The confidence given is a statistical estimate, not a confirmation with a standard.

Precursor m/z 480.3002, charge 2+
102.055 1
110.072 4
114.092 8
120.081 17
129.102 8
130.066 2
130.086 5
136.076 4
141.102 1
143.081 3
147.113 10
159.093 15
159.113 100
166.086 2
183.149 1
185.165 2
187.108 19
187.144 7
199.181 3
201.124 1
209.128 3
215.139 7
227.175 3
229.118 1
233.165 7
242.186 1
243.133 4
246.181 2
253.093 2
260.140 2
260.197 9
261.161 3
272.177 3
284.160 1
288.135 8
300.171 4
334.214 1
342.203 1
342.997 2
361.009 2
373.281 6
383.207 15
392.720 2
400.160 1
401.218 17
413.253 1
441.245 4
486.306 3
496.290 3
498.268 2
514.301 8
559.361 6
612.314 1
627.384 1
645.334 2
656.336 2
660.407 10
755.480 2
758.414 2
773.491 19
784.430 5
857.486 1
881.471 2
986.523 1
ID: SVLTWLLK [near certain, 99%]
Modifications: none
Elemental formula: C47H78N10O11
Calculated mass: 958.5852 Da
Precursor mass error: +0.7 ppm
Intensity explained: 73%
Precursor neutral mass: 958.586 Da
Termini: one end was not made by the enzyme
Peak labels: 129.10: y1-H2O; 130.09: y1-NH3; 147.11: y1; 159.09: immonium W; 159.11: a2; 187.11: b2; 187.14: int. LT-CO; 199.18: int. LL-CO; 215.14: int. LT; 227.18: int. LL; 242.19: y2-H2O; 260.14: int. TW-CO; 260.20: y2; 272.18: int. WL-CO; 288.14: int. TW; 300.17: int. WL; 373.28: y3; 383.21: int. LTW-H2O; 401.22: int. LTW; 413.25: int. WLL; 514.30: int. LTWL; 559.36: y4; 660.41: y5; 755.48: y6-H2O; 773.49: y6

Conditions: Sample from Drosophila melanogaster. Cleaved with trypsin. Instrument: Q Exactive; fragmentation: HCD.